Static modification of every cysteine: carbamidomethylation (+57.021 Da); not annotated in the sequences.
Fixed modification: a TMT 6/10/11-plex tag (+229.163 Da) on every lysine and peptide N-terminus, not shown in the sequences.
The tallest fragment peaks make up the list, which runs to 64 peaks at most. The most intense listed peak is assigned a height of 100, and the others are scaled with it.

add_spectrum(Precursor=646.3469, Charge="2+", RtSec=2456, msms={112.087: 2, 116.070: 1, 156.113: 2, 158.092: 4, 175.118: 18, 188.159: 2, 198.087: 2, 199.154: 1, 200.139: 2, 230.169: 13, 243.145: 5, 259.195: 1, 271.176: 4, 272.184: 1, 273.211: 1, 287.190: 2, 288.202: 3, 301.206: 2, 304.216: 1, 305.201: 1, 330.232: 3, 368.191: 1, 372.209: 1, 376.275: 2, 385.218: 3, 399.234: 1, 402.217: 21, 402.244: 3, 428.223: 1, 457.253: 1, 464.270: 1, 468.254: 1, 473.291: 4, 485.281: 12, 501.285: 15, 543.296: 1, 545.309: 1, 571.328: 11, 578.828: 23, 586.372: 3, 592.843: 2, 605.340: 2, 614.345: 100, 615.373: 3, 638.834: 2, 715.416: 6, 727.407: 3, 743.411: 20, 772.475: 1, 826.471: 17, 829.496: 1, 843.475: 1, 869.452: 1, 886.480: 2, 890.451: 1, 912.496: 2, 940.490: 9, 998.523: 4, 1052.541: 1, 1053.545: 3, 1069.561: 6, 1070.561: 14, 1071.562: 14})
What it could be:
1. GDVLEM(+15.99)NIR: 99%
Modifications: oxidation on M6 | Bonds covered: 7 of 8 | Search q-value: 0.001 | Precursor neutral mass: 1290.679 Da | Order not fixed by the main ion series: L4-E5
Labelled peaks:
112.087  imm. R-17
158.092  y1-17
175.118  y1
230.169  cleaved tag
259.195  a1
271.176  y2-17
287.190  b1
288.202  y2
385.218  y3-17
402.217  b2
402.244  y3
473.291  a3
485.281  y4-64
501.285  b3
614.345  precursor-64^2
715.416  a5
727.407  y6-64
743.411  b5
826.471  y7-64
890.451  b6
940.490  b7-64

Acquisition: The digestion used trypsin.